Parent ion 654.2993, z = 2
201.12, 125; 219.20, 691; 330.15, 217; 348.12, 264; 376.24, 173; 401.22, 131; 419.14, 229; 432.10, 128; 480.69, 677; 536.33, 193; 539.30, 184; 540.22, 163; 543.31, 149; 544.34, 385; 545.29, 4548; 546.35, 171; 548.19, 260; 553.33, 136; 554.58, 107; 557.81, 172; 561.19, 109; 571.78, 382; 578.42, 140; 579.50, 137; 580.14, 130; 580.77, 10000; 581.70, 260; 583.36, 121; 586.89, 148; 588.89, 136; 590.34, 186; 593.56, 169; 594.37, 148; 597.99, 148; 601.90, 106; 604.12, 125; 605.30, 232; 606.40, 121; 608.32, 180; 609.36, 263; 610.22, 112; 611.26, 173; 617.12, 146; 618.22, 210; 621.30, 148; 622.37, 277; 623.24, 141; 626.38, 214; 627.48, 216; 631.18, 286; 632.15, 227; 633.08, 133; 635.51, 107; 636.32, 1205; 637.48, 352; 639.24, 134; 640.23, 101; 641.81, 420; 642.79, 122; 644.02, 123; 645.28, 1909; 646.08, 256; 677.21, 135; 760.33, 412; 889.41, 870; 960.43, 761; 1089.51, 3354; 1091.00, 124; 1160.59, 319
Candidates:
* [TMT6plex]-WQSEEAEAE (confidence 99%)
PTMs: a TMT 6/10/11-plex tag on the N-terminus; Elemental formula: C53[13C]4H83N12[15N]O22; Calculated mass: 1306.5880 Da; Protein: LIM domain and actin-binding protein 1 (Lima1, F1LR10); Organism: Rattus norvegicus
Peak assignments:
m/z 219.20: y2
m/z 330.15: y3-H2O
m/z 348.12: y3
m/z 419.14: y4
m/z 544.34: b2
m/z 548.19: y5
m/z 631.18: b3
m/z 645.28: precursor-H2O++
m/z 760.33: b4
m/z 889.41: b5
m/z 960.43: b6
m/z 1089.51: b7
m/z 1160.59: b8

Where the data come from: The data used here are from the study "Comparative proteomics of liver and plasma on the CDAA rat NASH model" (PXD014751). The material is from Rattus norvegicus. Experimental condition: strain: Han Wistar (RjHan:WI); time: 12 weeks on diet; diet: CDAA and CSAA animals mixed in one TMT plex. The protease here was trypsin. Tandem mass spectra were obtained on Orbitrap Fusion Lumos by means of CID fragmentation. The fragment scans are low resolution (about ±0.5 m/z).